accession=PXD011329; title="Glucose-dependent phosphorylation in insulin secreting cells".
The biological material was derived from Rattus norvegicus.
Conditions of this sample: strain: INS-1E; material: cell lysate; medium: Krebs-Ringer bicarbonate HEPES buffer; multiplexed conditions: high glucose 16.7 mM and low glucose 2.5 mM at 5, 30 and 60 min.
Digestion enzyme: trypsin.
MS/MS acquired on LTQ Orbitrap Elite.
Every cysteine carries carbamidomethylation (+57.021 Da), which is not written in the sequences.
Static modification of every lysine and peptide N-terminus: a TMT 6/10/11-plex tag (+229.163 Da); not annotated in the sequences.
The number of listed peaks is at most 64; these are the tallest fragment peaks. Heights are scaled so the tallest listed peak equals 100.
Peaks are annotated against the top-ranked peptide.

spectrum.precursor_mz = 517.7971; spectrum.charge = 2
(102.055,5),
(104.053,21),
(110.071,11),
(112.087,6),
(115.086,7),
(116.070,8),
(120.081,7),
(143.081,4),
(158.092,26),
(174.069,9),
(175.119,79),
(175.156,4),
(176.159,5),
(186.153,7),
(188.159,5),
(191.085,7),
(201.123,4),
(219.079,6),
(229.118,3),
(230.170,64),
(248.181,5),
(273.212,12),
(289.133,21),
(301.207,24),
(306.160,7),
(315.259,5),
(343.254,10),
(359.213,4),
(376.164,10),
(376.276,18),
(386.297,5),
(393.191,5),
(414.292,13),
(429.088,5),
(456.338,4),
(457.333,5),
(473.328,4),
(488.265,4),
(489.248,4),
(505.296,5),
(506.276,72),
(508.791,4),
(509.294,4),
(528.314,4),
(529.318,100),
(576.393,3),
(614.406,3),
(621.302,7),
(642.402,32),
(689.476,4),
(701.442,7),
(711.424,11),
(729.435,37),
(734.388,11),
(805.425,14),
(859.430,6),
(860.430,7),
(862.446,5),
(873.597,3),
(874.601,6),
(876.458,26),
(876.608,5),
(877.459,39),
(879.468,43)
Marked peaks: 175.12 y1, 306.16 y2, 393.19 y3, 506.28 y4, 621.30 y5, 734.39 y6, 301.21 b1, 414.29 b2, 529.32 b3, 642.40 b4, 729.44 b5, 158.09 y1-NH3, 289.13 y2-NH3, 376.16 y3-NH3, 488.27 y4-H2O, 489.25 y4-NH3, 711.42 b5-H2O, 273.21 a1, 386.30 a2, 614.41 a4, 701.44 a5, 508.79 parent-H2O++, 191.09 int. SM-CO, 201.12 int. LS, 219.08 int. SM, 229.12 int. LD, 104.05 immonium M, 112.09 immonium R-NH3, 230.17 tag ion, 509.29 parent-H2O++ M+1
First choice: ALDLSMR, 0.99
Chemical formula: C41[13C]4H80N11[15N]O13S
Calculated mass: 1033.5793 Da
Precursor neutral mass: 1033.580 Da
Residues the ladder does not order: none